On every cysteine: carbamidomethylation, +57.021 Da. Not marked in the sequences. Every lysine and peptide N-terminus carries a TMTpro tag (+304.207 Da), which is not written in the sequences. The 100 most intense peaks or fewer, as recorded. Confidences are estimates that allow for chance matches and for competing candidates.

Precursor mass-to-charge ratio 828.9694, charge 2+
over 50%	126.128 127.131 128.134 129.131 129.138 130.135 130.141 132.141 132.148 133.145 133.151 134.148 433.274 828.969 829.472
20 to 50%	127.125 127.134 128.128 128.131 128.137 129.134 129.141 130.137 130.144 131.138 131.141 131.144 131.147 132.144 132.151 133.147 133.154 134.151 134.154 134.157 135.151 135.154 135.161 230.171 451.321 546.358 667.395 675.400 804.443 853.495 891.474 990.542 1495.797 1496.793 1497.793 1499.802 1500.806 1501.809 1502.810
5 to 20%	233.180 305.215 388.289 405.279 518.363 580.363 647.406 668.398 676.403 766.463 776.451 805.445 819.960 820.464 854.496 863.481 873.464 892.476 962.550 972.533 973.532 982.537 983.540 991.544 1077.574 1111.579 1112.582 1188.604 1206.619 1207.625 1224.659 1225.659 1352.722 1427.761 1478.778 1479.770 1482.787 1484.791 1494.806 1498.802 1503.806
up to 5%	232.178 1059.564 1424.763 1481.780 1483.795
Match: QLEESVSEK
Posterior probability: 0.99
Runners-up: none close
PTMs: only the fixed ones; Molecular formula: C59[13C]14H123N13[15N]4O25; Theoretical neutral mass: 1655.9227 Da; Error: +0.9 ppm; Cleavages seen: 8 of 8; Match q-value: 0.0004; Precursor neutral mass: 1655.924 Da; Order not fixed by the main ion series: none
Fragment matches:
mz,ion
451.321,y1
580.363,y2
667.395,y3
766.463,y4
853.495,y5
982.537,y6
1111.579,y7
1224.659,y8
433.274,b1
546.358,b2
675.400,b3
804.443,b4
891.474,b5
990.542,b6
1077.574,b7
1206.619,b8
873.464,b5-H2O
972.533,b6-H2O
1059.564,b7-H2O
1188.604,b8-H2O
405.279,a1
518.363,a2
647.406,a3
776.451,a4
863.481,a5
962.550,a6
819.960,parent-H2O^2
828.969,parent^2
305.215,cleaved tag
126.128,tag reporter
127.125,tag reporter
127.131,tag reporter
127.134,tag reporter
128.128,tag reporter
128.131,tag reporter
128.134,tag reporter
128.137,tag reporter
129.131,tag reporter
129.134,tag reporter
129.138,tag reporter
129.141,tag reporter
130.135,tag reporter
130.137,tag reporter
130.141,tag reporter
130.144,tag reporter
131.138,tag reporter
131.141,tag reporter
131.144,tag reporter
131.147,tag reporter
132.141,tag reporter
132.144,tag reporter
132.148,tag reporter
132.151,tag reporter
133.145,tag reporter
133.147,tag reporter
133.151,tag reporter
133.154,tag reporter
134.148,tag reporter
134.151,tag reporter
134.154,tag reporter
134.157,tag reporter
135.151,tag reporter
135.154,tag reporter
135.161,tag reporter
668.398,y3 iso1
676.403,b3 iso1
805.445,b4 iso1
820.464,parent-H2O^2 iso1
829.472,parent^2 iso1
854.496,y5 iso1
892.476,b5 iso1
973.532,b6-H2O iso1
983.540,y6 iso1
991.544,b6 iso1
1112.582,y7 iso1
1207.625,b8 iso1
1225.659,y8 iso1

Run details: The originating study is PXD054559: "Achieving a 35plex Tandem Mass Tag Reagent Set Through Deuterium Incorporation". Species sampled: Homo sapiens. The protease used was trypsin. The data were collected using HCD fragmentation.